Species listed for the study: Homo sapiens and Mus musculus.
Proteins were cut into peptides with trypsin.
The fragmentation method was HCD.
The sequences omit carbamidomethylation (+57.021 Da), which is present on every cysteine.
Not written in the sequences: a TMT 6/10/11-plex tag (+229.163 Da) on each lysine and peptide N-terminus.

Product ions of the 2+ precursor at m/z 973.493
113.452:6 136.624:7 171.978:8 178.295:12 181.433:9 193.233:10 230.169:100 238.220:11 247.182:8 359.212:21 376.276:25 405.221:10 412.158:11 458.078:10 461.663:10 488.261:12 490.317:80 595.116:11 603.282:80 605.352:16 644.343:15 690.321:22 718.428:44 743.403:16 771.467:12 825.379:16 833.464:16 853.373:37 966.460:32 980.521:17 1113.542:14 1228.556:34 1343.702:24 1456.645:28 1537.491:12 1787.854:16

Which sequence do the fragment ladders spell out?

A neutral mass of 1944.971 Da follows from the precursor at m/z 973.493 with charge 2+.

The y series goes from the C-terminus, and its starting value is water plus a proton (19.018):
y1 376.276: +357.258 = K(+229.16)
y2 490.317: +114.041 = N
y3 605.352: +115.035 = D
y4 718.428: +113.076 = L/I
y5 833.464: +115.036 = D
y6 980.521: +147.057 = F
y? 1343.702: +363.181 = an open gap
Subtract the last y ion from the whole peptide (MH+): 602.28 = an open gap

b ions in order from the N-terminus, measured from a proton (1.007):
b1 359.212: +358.205 = E with the terminal +229.16
b2 488.261: +129.049 = E
b3 603.282: +115.021 = D
b4 690.321: +87.039 = S
b5 853.373: +163.052 = Y
b6 966.460: +113.087 = L/I
b7 1113.542: +147.082 = F
b8 1228.556: +115.014 = D

The peptide assignment is EEDSYLFDLDNK, for which the calculated mass is 1944.972 Da. The steps do not tell L from I, so the letters chosen there are not shown by the ladders.

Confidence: secure, 99%
Explained peaks: 230.169 is intact tag, 490.317 is y(2)+, 603.282 is b(3)+, 718.428 is y(4)+, 853.373 is b(5)+, 1228.556 is b(8)+, 966.460 is b(6)+, 1456.645 is b(10)+, 376.276 is y(1)+, 1343.702 is y(9)+, 690.321 is b(4)+, 359.212 is b(1)+, 980.521 is y(6)+, 825.379 is a(5)+, 833.464 is y(5)+, 605.352 is y(3)+, 1113.542 is b(7)+, 488.261 is b(2)+